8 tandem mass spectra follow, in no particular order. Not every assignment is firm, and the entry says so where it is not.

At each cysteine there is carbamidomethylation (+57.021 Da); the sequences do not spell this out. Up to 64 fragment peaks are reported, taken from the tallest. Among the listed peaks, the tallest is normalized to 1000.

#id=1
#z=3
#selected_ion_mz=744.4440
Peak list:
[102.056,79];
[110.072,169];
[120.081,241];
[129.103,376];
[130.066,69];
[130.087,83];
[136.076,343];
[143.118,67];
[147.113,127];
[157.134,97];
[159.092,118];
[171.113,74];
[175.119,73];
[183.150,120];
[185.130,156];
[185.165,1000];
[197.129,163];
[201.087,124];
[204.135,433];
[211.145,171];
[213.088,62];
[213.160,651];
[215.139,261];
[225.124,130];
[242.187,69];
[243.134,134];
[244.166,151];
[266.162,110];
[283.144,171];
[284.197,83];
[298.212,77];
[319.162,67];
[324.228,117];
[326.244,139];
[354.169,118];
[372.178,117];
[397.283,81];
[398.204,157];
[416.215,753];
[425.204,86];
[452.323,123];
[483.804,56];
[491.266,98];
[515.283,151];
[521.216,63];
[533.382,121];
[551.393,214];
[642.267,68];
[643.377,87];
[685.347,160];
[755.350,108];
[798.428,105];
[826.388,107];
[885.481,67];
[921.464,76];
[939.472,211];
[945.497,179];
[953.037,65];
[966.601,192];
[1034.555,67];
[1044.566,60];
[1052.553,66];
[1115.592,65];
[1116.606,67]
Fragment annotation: 147.113 [y1 +K] | 204.135 [y2 +G] | 319.162 [y3 +D] | 416.215 [y4 +P] | 515.283 [y5 +V] | 643.377 [y6 +K] | 966.601 [y9 +PLI] | 483.804 [y9++] | 953.037 [y17++] | 213.160 [b2 +LV] | 326.244 [b3 +I] | 397.283 [b4 +A] | 129.103 [y1-H2O] | 130.087 [y1-NH3] | 398.204 [y4-H2O] | 185.165 [a2] | 157.134 [int. IA-CO] | 183.150 [int. IP-CO] | 185.130 [int. IA] | 197.129 [int. VP] | 211.145 [int. IP] | 213.088 [int. PD] | 242.187 [int. KI] | 266.162 [int. HK] | 284.197 [int. VIA] | 298.212 [int. IAL] | 324.228 [int. IPL] | 452.323 [int. KIPL] | 551.393 [int. PLIKV] | 102.056 [E immonium] | 110.072 [H immonium]
Candidate peptides:
1. LVIALCSEHKIPLIKVPDGK picked at isotope +1, 99%
PTMs: only the fixed ones | Calculated monoisotopic mass: 2229.2919 Da | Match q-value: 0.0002 | Protein: 40S ribosomal protein S12 (NCU06432, Q7RV74) | Position in protein: 79-98 | Taxon: Neurospora crassa

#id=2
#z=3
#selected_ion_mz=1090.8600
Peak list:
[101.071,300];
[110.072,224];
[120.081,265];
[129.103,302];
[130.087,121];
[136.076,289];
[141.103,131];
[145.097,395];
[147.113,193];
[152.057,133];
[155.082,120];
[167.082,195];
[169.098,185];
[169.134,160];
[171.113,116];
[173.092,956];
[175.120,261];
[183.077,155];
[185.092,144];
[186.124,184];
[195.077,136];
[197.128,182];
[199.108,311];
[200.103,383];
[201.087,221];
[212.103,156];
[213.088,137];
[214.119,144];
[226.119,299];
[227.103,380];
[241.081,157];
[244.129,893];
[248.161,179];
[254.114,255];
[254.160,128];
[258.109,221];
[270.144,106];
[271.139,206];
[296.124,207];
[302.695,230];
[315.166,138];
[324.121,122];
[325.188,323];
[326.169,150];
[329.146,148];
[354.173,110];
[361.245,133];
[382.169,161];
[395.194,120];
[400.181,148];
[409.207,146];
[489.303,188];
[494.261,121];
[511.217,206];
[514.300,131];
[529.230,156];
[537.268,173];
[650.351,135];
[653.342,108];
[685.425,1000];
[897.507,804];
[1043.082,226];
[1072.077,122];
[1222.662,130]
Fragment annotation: 147.113 [y1 +K] | 248.161 [y2 +T] | 361.245 [y3 +L] | 489.303 [y4 +Q] | 685.425 [y6 +PV] | 897.507 [y8 +PD] | 1222.662 [y11 +PEV] | 201.087 [b2 +EA] | 400.181 [b4 +AQ] | 529.230 [b5 +E] | 129.103 [y1-H2O] | 130.087 [y1-NH3] | 183.077 [b2-H2O] | 254.114 [b3-H2O] | 382.169 [b4-H2O] | 511.217 [b5-H2O] | 173.092 [a2] | 244.129 [a3] | 271.139 [int. AAQ] | 325.188 [int. PVQ] | 326.169 [int. PEV] | 329.146 [int. AQE] | 409.207 [int. VPDP] | 537.268 [int. PDPVQ] | 650.351 [int. PDPVQL] | 653.342 [int. PARDVN] | 101.071 [Q immonium]
Candidate peptides:
1. EAAQELEEEPARDVNVVS[Phospho]PEVPDPVQLTK picked at isotope +2, 55%
2. EAAQELEEEPARDVN[Deamidated]VVS[Phospho]PEVPDPVQLTK picked at isotope +1, 35%
A deamidated peptide is hard to tell from a heavier isotope of the unmodified one.
Protein: Putative zinc-finger domain-containing protein (NCU00550, V5IRF7) | Position in protein: 1046-1074 | Taxon: Neurospora crassa

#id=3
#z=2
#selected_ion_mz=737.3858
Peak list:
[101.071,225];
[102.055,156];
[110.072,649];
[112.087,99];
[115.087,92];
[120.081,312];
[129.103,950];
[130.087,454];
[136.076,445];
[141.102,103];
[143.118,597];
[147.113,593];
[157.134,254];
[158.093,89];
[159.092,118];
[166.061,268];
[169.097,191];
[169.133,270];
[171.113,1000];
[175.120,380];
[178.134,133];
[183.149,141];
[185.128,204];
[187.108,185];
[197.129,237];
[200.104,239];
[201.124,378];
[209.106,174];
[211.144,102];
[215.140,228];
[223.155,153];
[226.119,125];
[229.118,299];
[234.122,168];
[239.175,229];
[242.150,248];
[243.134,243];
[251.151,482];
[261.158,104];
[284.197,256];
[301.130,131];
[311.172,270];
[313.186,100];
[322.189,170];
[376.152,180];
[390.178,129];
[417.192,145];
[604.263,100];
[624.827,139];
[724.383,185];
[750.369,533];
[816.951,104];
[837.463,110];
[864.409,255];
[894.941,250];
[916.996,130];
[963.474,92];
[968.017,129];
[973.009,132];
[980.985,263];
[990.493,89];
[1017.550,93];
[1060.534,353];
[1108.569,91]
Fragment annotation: 147.113 [y1 +K] | 750.369 [y6] | 864.409 [y7 +N] | 963.474 [y8 +V] | 1060.534 [y9 +P] | 171.113 [b2 +VA] | 284.197 [b3 +L] | 129.103 [y1-H2O] | 130.087 [y1-NH3] | 143.118 [a2] | 311.172 [int. PVN] | 376.152 [int. PYD] | 604.263 [int. PYDLD] | 102.055 [E immonium] | 136.076 [Y immonium]
Candidate peptides:
1. VALEPVNPYDLDK picked at isotope +1, 99%
PTMs: none | Calculated monoisotopic mass: 1471.7559 Da | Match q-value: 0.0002 | Protein: Ribosome assembly protein 1 (NCU06278, U9W4P8) | Position in protein: 616-628 | Taxon: Neurospora crassa

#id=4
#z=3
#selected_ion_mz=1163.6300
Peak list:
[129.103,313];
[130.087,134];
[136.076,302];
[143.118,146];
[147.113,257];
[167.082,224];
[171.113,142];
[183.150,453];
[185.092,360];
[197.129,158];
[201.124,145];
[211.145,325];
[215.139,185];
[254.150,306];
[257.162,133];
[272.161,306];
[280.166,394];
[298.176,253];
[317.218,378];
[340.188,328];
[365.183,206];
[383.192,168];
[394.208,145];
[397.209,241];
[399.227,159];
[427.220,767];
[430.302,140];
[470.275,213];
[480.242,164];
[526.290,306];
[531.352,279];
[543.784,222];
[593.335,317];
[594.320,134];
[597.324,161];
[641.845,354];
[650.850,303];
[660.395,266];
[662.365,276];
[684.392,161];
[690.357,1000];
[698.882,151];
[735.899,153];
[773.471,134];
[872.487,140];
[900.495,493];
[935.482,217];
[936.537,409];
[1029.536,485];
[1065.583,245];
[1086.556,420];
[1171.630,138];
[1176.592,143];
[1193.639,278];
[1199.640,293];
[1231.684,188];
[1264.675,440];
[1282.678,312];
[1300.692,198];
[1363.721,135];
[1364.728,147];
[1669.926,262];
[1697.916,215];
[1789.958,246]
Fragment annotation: 147.113 [y1 +K] | 317.218 [y3 +GL] | 430.302 [y4 +L] | 531.352 [y5 +T] | 660.395 [y6 +E] | 773.471 [y7 +I] | 936.537 [y8 +Y] | 1065.583 [y9 +E] | 1193.639 [y10 +Q] | 597.324 [y10++] | 1264.675 [y11 +A] | 1789.958 [y16] | 470.275 [b4] | 690.357 [b6 +GY] | 394.208 [b7++ +P] | 900.495 [b8 +I] | 1029.536 [b9 +E] | 1086.556 [b10 +G] | 543.784 [b10++] | 1199.640 [b11 +L] | 1300.692 [b12 +T] | 650.850 [b12++] | 735.899 [b14++ +IG] | 1697.916 [b17 +AGV] | 129.103 [y1-H2O] | 130.087 [y1-NH3] | 1282.678 [b12-H2O] | 641.845 [b12-H2O++] | 698.882 [b13-NH3++] | 662.365 [a6] | 1669.926 [a17] | 143.118 [int. GL-CO] | 167.082 [int. PS-H2O] | 171.113 [int. GL] | 183.150 [int. PI-CO] | 185.092 [int. PS] | 197.129 [int. VP] | 201.124 [int. SI] | 211.145 [int. PI] | 215.139 [int. LT] | 254.150 [int. GVP] | 272.161 [int. GLT] | 280.166 [int. PSI-H2O] | 298.176 [int. PSI] | 340.188 [int. PIE] | 397.209 [int. PIEG] | 427.220 [int. PSIE] | 526.290 [int. PSIEV] | 136.076 [Y immonium]
Candidate peptides:
1. LRAEGYPIEGLTIGAGVPSIEVAQEYIETLGLK picked at isotope +2, 99%
PTMs: none | Calculated monoisotopic mass: 3485.8658 Da | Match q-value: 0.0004 | Protein: Fatty acid synthase subunit beta (cel-2, V5IMJ4) | Position in protein: 681-713 | Taxon: Neurospora crassa

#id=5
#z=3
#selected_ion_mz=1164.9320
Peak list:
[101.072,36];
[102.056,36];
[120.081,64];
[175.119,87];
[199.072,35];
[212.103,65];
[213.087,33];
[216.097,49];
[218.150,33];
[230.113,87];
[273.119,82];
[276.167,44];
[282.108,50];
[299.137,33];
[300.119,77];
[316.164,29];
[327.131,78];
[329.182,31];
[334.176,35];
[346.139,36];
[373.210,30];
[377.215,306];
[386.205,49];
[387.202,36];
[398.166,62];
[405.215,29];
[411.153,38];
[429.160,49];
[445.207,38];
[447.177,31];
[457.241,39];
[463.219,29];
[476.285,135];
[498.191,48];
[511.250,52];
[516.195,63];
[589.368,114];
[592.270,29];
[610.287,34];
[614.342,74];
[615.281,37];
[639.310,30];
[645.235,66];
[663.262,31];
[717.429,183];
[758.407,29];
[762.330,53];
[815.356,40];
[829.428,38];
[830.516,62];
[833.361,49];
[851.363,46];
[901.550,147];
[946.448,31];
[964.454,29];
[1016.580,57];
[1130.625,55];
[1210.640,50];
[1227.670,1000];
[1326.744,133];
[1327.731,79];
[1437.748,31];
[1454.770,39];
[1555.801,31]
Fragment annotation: 175.119 [y1 +R] | 276.167 [y2 +T] | 377.215 [y3 +T] | 476.285 [y4 +V] | 589.368 [y5 +L] | 717.429 [y6 +Q] | 830.516 [y7 +I] | 901.550 [y8 +A] | 1016.580 [y9 +D] | 1130.625 [y10 +N] | 1227.670 [y11 +P] | 614.342 [y11++] | 1326.744 [y12 +V] | 447.177 [b4] | 964.454 [b9] | 1210.640 [y11-NH3] | 199.072 [b2-H2O] | 300.119 [b3-H2O] | 429.160 [b4-H2O] | 516.195 [b5-H2O] | 663.262 [b6-H2O] | 762.330 [b7-H2O] | 833.361 [b8-H2O] | 946.448 [b9-H2O] | 102.056 [a1] | 212.103 [int. PN] | 216.097 [int. SQ] | 230.113 [int. QT] | 273.119 [int. SNA] | 316.164 [int. SFV-H2O] | 327.131 [int. PND] | 329.182 [int. LSQ] | 334.176 [int. SFV] | 373.210 [int. AIST] | 386.205 [int. AISN] | 398.166 [int. PNDA] | 405.215 [int. SFVA] | 445.207 [int. SQTQ] | 457.241 [int. QTQV] | 463.219 [int. ESFV] | 511.250 [int. PNDAI] | 639.310 [int. PNDAIQ] | 101.072 [Q immonium] | 120.081 [F immonium]
Candidate peptides:
1. ESTESFVAISTAISNALSQTQVPNDAIQLVTTR picked at isotope +1, 70%
2. ESTESFVAISTAISN[Deamidated]ALSQTQVPNDAIQLVTTR, 20%
A deamidated peptide is hard to tell from a heavier isotope of the unmodified one.
Protein: glutamate-5-semialdehyde dehydrogenase (pro-3, Q1K6U2) | Position in protein: 158-190 | Taxon: Neurospora crassa

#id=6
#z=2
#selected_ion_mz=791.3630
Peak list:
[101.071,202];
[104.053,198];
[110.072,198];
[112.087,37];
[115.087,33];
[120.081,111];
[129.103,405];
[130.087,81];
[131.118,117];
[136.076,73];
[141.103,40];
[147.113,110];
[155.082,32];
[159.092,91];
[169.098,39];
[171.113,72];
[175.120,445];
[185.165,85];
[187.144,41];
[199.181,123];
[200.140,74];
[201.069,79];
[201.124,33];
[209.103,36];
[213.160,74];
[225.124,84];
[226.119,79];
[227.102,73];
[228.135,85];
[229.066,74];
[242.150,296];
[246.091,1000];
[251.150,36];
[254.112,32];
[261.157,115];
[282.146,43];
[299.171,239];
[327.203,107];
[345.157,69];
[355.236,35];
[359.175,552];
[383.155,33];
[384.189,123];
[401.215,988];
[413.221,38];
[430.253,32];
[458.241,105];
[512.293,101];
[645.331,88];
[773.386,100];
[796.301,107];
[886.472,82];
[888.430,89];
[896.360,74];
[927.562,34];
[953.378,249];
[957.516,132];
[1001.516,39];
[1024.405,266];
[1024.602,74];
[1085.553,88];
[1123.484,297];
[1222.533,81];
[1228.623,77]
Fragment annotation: 175.120 [y1 +R] | 401.215 [y3 +PE] | 896.360 [y7] | 953.378 [y8 +G] | 1024.405 [y9 +A] | 1123.484 [y10 +V] | 246.091 [b2 +MN] | 359.175 [b3 +L] | 458.241 [b4 +V] | 384.189 [y3-NH3] | 229.066 [b2-NH3] | 171.113 [int. VA] | 185.165 [int. LV-CO] | 200.140 [int. NL-CO] | 213.160 [int. LV] | 227.102 [int. PE] | 228.135 [int. NL] | 327.203 [int. NLV] | 104.053 [M immonium] | 112.087 [R-NH3 immonium] | 136.076 [Y immonium]
Candidate peptides:
1. MNLVVAGGCYDPER picked at isotope +1, 99%
PTMs: only the fixed ones | Calculated monoisotopic mass: 1579.7123 Da | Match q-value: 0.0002 | Protein: Transcription initiation factor TFIID subunit (NCU04136, Q1K7L8) | Position in protein: 788-801 | Taxon: Neurospora crassa

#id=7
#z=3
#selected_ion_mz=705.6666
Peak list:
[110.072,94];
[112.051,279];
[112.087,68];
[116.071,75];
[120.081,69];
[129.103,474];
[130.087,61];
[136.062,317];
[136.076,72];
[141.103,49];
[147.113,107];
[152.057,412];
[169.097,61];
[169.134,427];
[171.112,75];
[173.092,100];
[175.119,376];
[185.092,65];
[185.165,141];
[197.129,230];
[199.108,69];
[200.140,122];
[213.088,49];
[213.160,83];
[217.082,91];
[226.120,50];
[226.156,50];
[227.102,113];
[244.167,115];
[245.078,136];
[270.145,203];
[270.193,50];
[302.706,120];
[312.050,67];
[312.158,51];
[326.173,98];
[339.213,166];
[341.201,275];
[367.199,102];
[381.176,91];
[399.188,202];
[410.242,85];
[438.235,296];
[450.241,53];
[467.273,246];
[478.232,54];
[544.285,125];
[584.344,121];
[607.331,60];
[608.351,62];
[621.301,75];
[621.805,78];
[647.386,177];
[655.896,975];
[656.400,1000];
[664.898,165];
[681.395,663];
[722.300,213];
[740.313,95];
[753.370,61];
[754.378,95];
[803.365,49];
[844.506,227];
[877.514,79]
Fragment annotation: 147.113 [y1 +K] | 244.167 [y2 +P] | 584.344 [y6] | 681.395 [y7 +P] | 341.201 [y7++] | 877.514 [y9 +PV] | 245.078 [b2 +DE] | 129.103 [y1-H2O] | 130.087 [y1-NH3] | 226.156 [y2-H2O] | 740.313 [b7-H3PO4] | 217.082 [a2]
Candidate peptides:
1. DEST[Phospho]PEVPVSDPVPPTAAPK picked at isotope +2, 45%
2. DESTPEVPVS[Phospho]DPVPPTAAPK picked at isotope +2, 30%
3. DES[Phospho]TPEVPVSDPVPPTAAPK picked at isotope +2, 15%
Localization is not certain.
Protein: Uncharacterized protein (NCU06413, Q7RWE5) | Position in protein: 297-316 | Taxon: Neurospora crassa

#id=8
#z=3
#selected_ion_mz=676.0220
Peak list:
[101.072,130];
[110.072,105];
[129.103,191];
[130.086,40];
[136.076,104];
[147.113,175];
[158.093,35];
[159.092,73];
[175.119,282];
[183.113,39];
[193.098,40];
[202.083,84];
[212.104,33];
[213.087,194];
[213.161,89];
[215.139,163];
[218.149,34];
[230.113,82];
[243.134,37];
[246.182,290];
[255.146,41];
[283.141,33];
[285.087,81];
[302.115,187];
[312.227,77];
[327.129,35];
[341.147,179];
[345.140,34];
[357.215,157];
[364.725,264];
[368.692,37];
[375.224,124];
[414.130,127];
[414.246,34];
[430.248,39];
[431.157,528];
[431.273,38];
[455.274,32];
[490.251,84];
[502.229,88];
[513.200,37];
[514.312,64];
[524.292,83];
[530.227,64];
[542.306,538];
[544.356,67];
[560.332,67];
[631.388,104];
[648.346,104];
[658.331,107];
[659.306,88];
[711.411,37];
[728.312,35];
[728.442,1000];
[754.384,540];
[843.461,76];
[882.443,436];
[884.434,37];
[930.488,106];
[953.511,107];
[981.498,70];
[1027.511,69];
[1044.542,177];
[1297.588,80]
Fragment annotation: 175.119 [y1 +R] | 431.273 [y3 +QK] | 544.356 [y4 +L] | 631.388 [y5 +S] | 728.442 [y6 +P] | 364.725 [y6++] | 843.461 [y7 +D] | 1044.542 [y9 +NS] | 455.274 [b4] | 542.306 [b5 +S] | 754.384 [b7 +PD] | 882.443 [b8 +Q] | 158.093 [y1-NH3] | 414.246 [y3-NH3] | 711.411 [y6-NH3] | 1027.511 [y9-NH3] | 524.292 [b5-H2O] | 368.692 [b7-H2O++] | 514.312 [a5] | 202.083 [int. NS] | 213.087 [int. PD] | 341.147 [int. PDQ] | 101.072 [Q immonium]
Candidate peptides:
1. RQLGSPDQVNSDPSLQKR picked at isotope +1, 99%
PTMs: none | Calculated monoisotopic mass: 2024.0399 Da | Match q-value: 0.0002 | Protein: Coatomer subunit alpha (NCU10066, Q7S028) | Position in protein: 1069-1086 | Taxon: Neurospora crassa

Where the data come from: The sample analysed here came from Neurospora crassa. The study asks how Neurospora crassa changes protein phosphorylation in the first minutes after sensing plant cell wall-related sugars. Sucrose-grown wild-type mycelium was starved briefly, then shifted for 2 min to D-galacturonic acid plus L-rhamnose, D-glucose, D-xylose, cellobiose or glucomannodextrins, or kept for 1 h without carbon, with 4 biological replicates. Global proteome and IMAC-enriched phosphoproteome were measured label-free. Protease for the digest: trypsin. Instrument: Q Exactive.